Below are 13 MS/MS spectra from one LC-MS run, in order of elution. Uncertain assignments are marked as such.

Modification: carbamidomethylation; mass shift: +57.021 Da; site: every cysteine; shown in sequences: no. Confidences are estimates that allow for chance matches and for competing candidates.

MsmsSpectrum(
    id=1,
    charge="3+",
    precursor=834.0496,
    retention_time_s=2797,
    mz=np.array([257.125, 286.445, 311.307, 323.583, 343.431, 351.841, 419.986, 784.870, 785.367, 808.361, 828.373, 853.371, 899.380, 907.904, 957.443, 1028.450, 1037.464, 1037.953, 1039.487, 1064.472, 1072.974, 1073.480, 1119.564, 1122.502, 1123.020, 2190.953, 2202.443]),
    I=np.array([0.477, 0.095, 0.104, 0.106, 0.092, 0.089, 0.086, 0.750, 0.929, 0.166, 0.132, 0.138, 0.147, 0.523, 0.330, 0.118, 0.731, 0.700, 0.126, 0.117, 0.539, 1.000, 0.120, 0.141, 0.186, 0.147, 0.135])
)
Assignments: y7 = 853.37, y15^2 = 808.36, y17^2 = 907.90, y18^2 = 957.44, y19^2 = 1037.46, y20^2 = 1072.97, y21^2 = 1122.50, b3 = 257.13, y17-17^2 = 899.38, y19-18^2 = 1028.45, y20-17^2 = 1064.47, precursor-17^3 = 828.37, y20^2 13C = 1073.48
Proposed peptide: AGQVACVAQGSGHTHSVGTICCSR
Probability correct: 90%
Chemical formula: C98H162N36O35S3 | Precursor error: +4.2 ppm | Intensity explained: 55% | Species: Mus musculus

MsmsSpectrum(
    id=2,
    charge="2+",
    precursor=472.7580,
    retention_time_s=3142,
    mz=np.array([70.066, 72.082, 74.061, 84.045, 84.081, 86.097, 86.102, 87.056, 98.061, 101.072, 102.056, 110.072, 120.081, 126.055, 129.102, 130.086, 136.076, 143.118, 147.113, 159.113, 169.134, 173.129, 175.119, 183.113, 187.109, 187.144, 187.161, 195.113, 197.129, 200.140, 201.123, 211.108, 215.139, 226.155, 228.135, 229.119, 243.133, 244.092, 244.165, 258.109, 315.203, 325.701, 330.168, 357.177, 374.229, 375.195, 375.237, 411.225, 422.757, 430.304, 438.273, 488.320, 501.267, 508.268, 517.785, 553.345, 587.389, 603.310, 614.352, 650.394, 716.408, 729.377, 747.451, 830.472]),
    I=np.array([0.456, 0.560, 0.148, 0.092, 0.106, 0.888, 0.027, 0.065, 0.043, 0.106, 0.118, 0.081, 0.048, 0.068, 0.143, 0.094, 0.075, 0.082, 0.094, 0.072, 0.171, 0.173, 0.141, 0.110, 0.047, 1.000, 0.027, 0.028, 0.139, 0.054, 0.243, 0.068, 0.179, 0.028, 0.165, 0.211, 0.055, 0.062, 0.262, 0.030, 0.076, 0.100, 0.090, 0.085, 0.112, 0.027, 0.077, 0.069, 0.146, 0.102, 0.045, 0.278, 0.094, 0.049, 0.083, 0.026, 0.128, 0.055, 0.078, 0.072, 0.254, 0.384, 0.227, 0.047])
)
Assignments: y1 = 175.12, y3 = 375.20, y5 = 603.31, b2 = 229.12, b2-18 = 211.11, a2 = 201.12, imm(V) = 72.08, imm(E-18) = 84.05, imm(L/I) = 86.10, imm(E) = 102.06
Proposed peptide: VELEVAER
Probability correct: 90%
Chemical formula: C40H69N11O15 | Precursor error: +4.2 ppm | Intensity explained: 26% | Species: Mus musculus

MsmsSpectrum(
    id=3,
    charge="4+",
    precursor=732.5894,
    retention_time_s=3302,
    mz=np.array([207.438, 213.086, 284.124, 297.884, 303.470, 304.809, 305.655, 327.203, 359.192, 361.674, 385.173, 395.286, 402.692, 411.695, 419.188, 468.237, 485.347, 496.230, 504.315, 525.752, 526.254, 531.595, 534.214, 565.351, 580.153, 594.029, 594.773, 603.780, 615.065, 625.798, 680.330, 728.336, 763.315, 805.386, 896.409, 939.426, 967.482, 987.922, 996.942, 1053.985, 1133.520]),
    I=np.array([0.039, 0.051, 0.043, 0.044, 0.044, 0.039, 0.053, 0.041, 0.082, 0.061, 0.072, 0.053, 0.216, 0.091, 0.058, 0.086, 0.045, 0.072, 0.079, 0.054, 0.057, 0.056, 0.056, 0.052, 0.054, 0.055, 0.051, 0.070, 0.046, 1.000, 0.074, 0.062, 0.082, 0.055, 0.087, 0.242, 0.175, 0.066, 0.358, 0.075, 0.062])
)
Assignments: y3 = 419.19, y4 = 534.21, y6 = 763.32, y18^2 = 996.94, b4 = 496.23, b7^2 = 411.70, b8^2 = 468.24, b9^2 = 525.75, b17^2 = 939.43, b21^2 = 1133.52, y18-18^2 = 987.92, b7-18^2 = 402.69, b11-18^2 = 603.78, precursor-17^4 = 728.34, b9^2 13C = 526.25
Proposed peptide: SHRDPQTLDSSVGRPEDSSLTQDEDR
Probability correct: 90%
Chemical formula: C116H187N39O50 | Precursor error: -0.1 ppm | Intensity explained: 39% | Species: Mus musculus

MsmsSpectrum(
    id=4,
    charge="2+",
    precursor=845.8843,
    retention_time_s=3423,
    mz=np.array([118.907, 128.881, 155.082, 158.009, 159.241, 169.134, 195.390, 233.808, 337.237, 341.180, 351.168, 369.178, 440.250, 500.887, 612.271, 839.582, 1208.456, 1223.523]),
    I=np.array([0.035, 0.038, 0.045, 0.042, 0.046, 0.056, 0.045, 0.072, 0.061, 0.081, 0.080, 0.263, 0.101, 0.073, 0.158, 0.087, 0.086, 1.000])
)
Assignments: y12 = 1223.52, y12^2 = 612.27, b4 = 369.18, b4-18 = 351.17, a4 = 341.18, internal GP = 155.08
Proposed peptide: VDGPVPSEMESSGNGTK
Probability correct: 60%

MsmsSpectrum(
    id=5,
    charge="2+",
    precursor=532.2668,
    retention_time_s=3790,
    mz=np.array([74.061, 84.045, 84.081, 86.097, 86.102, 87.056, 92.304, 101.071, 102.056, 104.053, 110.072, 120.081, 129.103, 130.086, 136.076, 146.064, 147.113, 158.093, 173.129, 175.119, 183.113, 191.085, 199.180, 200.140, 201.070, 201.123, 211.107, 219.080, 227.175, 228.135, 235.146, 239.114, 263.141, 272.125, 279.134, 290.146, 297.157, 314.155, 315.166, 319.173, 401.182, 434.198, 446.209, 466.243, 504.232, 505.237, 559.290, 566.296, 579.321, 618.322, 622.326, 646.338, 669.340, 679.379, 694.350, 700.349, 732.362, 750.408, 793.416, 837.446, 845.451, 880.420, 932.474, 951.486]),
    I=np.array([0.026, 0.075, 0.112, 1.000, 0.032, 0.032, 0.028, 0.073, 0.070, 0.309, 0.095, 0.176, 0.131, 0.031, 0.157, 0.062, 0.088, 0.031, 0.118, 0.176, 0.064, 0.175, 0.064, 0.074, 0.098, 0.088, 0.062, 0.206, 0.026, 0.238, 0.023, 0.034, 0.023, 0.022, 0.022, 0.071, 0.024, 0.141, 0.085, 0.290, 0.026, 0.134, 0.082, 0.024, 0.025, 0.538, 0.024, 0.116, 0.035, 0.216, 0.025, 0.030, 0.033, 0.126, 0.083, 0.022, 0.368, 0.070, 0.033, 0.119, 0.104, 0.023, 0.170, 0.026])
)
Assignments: y1 = 175.12, y3 = 319.17, y4 = 434.20, y5 = 505.24, y6 = 618.32, y7 = 732.36, y8 = 845.45, y9 = 932.47, b2 = 219.08, b4 = 446.21, b5 = 559.29, y1-17 = 158.09, b2-18 = 201.07, b3-18 = 314.16, a2 = 191.09, internal SL-28 = 173.13, internal SL-18 = 183.11, internal LN-28 = 200.14, internal SL = 201.12, internal LN = 228.14, internal SLN-18 = 297.16, internal SLN = 315.17, imm(L/I) = 86.10, imm(N) = 87.06, imm(M) = 104.05
Proposed peptide: MSLNIADGSR
Probability correct: 99%
Chemical formula: C42H74N14O16S | Precursor error: +5.9 ppm | Intensity explained: 67% | Species: Mus musculus

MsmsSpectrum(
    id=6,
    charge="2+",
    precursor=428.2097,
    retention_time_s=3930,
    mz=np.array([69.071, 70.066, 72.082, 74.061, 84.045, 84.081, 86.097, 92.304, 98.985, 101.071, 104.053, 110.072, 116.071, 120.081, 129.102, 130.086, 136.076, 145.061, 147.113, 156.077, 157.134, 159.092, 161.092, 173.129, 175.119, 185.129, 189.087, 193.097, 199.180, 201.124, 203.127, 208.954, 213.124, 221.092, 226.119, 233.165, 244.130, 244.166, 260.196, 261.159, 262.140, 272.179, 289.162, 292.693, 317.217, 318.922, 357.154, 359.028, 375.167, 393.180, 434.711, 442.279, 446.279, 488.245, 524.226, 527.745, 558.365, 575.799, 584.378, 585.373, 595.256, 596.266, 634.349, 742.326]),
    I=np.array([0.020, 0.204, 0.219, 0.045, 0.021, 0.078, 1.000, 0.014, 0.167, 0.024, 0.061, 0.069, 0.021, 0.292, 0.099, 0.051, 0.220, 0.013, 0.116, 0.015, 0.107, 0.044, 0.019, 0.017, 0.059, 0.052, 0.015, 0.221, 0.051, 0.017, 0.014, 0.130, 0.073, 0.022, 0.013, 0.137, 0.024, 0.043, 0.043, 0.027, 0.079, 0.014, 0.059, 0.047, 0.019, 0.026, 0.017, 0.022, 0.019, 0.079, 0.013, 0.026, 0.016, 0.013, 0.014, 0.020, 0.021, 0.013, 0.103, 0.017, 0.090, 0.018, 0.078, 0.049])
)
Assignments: y1 = 147.11, y2 = 262.14, y3 = 393.18, y4 = 524.23, y5 = 595.26, y6 = 742.33, b2 = 261.16, y1-18 = 129.10, y1-17 = 130.09, y2-18 = 244.13, y3-18 = 375.17, a2 = 233.17, imm(K-17) = 84.08, imm(L/I) = 86.10, imm(M) = 104.05, imm(F) = 120.08
Proposed peptide: IFAMMDK
Probability correct: 99%
Chemical formula: C38H62N8O10S2 | Precursor error: +2.1 ppm | Intensity explained: 47% | Species: Mus musculus

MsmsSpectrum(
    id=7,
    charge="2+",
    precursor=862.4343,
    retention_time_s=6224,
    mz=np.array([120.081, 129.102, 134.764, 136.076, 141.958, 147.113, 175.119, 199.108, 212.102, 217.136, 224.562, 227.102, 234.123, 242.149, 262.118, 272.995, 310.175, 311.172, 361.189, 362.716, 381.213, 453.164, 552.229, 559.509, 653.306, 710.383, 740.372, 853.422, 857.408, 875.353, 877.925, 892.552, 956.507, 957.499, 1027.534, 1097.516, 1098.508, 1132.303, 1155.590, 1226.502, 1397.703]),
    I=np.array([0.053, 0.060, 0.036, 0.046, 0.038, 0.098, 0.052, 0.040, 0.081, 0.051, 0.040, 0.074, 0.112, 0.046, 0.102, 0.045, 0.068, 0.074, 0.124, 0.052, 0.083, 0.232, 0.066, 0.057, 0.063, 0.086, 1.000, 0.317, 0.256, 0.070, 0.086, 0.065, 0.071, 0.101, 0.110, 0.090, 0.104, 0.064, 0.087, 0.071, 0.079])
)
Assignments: y1 = 147.11, y2 = 310.18, y3 = 381.21, y6 = 710.38, y8 = 956.51, y9 = 1027.53, y10 = 1155.59, y1-18 = 129.10, b4-17 = 453.16, b5-17 = 552.23, b10-18 = 1097.52, b10-17 = 1098.51, precursor-18^2 = 853.42, imm(F) = 120.08, imm(Y) = 136.08
Proposed peptide: QPEDVQAFVTEVAYK
Probability correct: 99%
Chemical formula: C78H118N18O26 | Precursor error: +4.4 ppm | Intensity explained: 35% | Species: Mus musculus

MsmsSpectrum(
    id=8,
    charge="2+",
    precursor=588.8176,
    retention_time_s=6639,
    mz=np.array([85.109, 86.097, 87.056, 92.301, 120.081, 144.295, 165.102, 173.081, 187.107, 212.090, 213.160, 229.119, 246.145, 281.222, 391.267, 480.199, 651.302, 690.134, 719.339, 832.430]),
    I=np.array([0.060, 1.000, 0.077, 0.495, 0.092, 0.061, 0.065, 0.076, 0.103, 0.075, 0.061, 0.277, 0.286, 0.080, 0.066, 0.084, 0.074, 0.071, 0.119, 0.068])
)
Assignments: y2 = 246.15, b6 = 719.34, b7 = 832.43, y2-17 = 229.12, internal VS = 187.11, internal LV = 213.16, imm(L/I) = 86.10, imm(N) = 87.06, imm(F) = 120.08
Proposed peptide: QFVSQELVNL
Probability correct: 90%
Chemical formula: C53H85N13O17 | Precursor error: +1.7 ppm | Intensity explained: 63% | Species: Mus musculus

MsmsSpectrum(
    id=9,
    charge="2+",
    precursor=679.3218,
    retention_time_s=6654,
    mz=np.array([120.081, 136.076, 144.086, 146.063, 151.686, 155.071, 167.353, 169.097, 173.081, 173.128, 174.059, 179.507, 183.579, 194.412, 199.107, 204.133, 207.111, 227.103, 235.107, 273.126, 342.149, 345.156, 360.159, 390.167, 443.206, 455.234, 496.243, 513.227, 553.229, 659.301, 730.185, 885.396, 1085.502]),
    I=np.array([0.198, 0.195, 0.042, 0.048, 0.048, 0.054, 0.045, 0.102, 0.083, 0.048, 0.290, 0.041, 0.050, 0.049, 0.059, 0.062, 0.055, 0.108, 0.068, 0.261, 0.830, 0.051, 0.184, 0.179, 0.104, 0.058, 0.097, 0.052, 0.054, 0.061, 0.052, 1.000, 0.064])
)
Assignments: y2 = 204.13, y4 = 496.24, y5 = 659.30, y7 = 885.40, y7^2 = 443.21, y9 = 1085.50, b1 = 174.06, b2 = 273.13, b3 = 360.16, b3-18 = 342.15, b4-18 = 455.23, a1 = 146.06, internal PE-28 = 199.11, internal PE = 227.10, internal PEY = 390.17, internal PEYY = 553.23, imm(Y) = 136.08
Proposed peptide: [Acetyl]-MVSIPEYYEGK
Probability correct: 99%
Chemical formula: C62H92N12O20S | Precursor error: +1.4 ppm | Intensity explained: 78% | Species: Mus musculus

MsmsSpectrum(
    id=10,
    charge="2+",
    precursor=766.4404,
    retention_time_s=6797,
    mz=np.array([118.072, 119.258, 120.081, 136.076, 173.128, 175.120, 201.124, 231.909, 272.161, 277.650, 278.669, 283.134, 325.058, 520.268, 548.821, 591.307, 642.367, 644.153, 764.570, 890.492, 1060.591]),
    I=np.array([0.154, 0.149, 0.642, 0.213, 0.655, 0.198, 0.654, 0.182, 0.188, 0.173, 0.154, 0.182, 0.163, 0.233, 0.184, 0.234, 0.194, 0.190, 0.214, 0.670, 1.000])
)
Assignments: y6 = 520.27, y7 = 591.31, y10 = 890.49, y12 = 1060.59, b2 = 201.12, b3 = 272.16, a2 = 173.13
Proposed peptide: SLASLGLSLVASGGTAK
Probability correct: 90%
Chemical formula: C66H118N18O23 | Precursor error: +3.0 ppm | Intensity explained: 55% | Species: Mus musculus

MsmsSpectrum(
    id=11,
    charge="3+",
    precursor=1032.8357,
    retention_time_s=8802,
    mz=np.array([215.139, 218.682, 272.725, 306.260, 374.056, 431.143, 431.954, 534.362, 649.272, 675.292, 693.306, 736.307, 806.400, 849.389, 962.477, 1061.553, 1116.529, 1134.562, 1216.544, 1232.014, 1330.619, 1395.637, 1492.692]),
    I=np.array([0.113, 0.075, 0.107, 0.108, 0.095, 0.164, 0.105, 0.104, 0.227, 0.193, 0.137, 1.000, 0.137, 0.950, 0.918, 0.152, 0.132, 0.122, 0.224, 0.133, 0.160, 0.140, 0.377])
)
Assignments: y5 = 649.27, y6 = 736.31, y7 = 849.39, y8 = 962.48, y9 = 1061.55, y13 = 1492.69, b2 = 215.14, b6 = 693.31, b7 = 806.40, b10 = 1134.56, b6-18 = 675.29
Proposed peptide: TLYDAELSQLQQDVTDTNVILSMDNNR
Probability correct: 90%
Chemical formula: C129H210N36O50S | Precursor error: +4.4 ppm | Intensity explained: 74% | Species: Mus musculus

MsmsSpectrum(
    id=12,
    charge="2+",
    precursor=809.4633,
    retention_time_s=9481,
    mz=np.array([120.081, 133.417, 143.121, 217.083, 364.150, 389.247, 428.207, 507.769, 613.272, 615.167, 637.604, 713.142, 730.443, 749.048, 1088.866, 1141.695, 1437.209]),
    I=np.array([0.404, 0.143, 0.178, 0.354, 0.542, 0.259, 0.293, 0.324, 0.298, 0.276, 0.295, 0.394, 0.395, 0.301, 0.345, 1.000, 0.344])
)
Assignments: y3 = 389.25, y6 = 730.44, y10 = 1141.70, b2 = 217.08, b3 = 364.15, imm(F) = 120.08
Proposed peptide: SEFIGLQLLDILTR
Probability correct: 90%
Chemical formula: C74H124N18O22 | Precursor error: -1.1 ppm | Intensity explained: 48% | Species: Mus musculus

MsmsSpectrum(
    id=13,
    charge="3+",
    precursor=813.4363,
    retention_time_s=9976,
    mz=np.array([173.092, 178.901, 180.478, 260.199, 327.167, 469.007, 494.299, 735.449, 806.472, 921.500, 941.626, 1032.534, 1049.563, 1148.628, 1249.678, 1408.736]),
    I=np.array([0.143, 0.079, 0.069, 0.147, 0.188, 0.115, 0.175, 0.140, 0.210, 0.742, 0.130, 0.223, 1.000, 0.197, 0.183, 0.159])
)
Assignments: y2 = 260.20, y4 = 494.30, y6 = 735.45, y7 = 806.47, y8 = 921.50, y9 = 1049.56, y10 = 1148.63, y11 = 1249.68, b2 = 173.09, y9-17 = 1032.53, b4-18 = 327.17
Proposed peptide: TATALFESPLSATVQDALQSFLK
Probability correct: 90%
Chemical formula: C110H176N26O36 | Precursor error: +5.3 ppm | Intensity explained: 86% | Species: Mus musculus

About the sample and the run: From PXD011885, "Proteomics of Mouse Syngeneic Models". Sample source (organism): Mus musculus. Sample conditions: strain: EMT6; tumor type: breast cancer; extract: membrane-enriched fraction. Cleavage enzyme: trypsin. Fragmentation: HCD; instrument: Q Exactive.